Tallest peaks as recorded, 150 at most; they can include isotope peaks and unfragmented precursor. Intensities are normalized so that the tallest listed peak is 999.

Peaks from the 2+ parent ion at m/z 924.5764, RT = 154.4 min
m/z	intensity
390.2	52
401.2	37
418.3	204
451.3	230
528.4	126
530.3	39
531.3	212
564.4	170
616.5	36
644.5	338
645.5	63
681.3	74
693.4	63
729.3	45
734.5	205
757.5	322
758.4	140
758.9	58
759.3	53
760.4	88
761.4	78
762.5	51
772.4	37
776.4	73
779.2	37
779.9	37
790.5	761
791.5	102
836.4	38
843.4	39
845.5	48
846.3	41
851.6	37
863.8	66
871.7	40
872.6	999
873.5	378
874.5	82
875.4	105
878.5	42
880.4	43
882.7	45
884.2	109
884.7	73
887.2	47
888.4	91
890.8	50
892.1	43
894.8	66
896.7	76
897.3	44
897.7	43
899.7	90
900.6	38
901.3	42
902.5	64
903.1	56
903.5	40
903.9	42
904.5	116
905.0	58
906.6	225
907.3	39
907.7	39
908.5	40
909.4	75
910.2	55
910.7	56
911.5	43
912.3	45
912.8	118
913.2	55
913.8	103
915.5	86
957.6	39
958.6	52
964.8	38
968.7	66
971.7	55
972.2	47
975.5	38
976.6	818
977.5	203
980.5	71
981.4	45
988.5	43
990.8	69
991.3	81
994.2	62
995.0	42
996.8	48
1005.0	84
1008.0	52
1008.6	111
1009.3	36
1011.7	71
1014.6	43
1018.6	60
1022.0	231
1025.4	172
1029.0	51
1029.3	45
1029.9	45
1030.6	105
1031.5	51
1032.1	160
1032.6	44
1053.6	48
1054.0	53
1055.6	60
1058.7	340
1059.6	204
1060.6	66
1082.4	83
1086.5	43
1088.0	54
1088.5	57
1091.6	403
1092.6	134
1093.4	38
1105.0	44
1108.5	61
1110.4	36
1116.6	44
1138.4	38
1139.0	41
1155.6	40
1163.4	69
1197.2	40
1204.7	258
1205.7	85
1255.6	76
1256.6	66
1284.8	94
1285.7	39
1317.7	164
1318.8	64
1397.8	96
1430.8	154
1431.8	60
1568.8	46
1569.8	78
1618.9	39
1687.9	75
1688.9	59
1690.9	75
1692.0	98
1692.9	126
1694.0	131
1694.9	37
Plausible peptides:
#1 (tmtpro)-LLLIDWPELK(tmtpro), 99%
Modifications: a TMTpro tag on the N-terminus and a TMTpro tag on K10
Theoretical neutral mass: 1847.1418 Da
Bond coverage: 9 of 9
Source protein: Structural maintenance of chromosomes flexible hinge domain-containing protein 1 (SMCHD1, A6NHR9)
Protein positions: 1257-1266
Protein's organism: Homo sapiens
Order taken from the database: none
Annotated peaks: 390.2 (a1+) | 418.3 (b1+) | 451.3 (y1+) | 531.3 (b2+) | 564.4 (y2+) | 616.5 (a3+) | 644.5 (b3+) | 645.5 (b3+ 13C) | 693.4 (y3+) | 757.5 (b4+) | 758.4 (b4+ 13C) | 772.4 (y4-H2O+) | 790.5 (y4+) | 791.5 (y4+ 13C) | 872.6 (b5+) | 873.5 (b5+ 13C) | 915.5 (p-H2O++) | 958.6 (y5-H2O+) | 976.6 (y5+) | 977.5 (y5+ 13C) | 1030.6 (a6+) | 1058.7 (b6+) | 1059.6 (b6+ 13C) | 1091.6 (y6+) | 1092.6 (y6+ 13C) | 1204.7 (y7+) | 1205.7 (y7+ 13C) | 1284.8 (b8+) | 1285.7 (b8+ 13C) | 1317.7 (y8+) | 1318.8 (y8+ 13C) | 1397.8 (b9+) | 1430.8 (y9+) | 1431.8 (y9+ 13C)

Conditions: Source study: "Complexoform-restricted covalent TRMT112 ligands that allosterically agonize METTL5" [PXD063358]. Sample from Homo sapiens. The sample: strain: Ramos; material: cells; extract: streptavidin enrichment of probe-labelled proteins (protein-directed ABPP); method: TMT multiplex, MS3, Orbitrap; multiplexed conditions: DMSO or competitors FWG-1A, FWG-1B, FWG-2A, FWG-2B (50 µM, 3 h) followed by alkyne probes FWG-3A, FWG-3B, FWG-4A, FWG-4B (10 µM, 1 h); fraction: 10. Digestion was done with trypsin. Acquired with CID fragmentation. Fragment masses are of low resolution, good to about 0.5 m/z.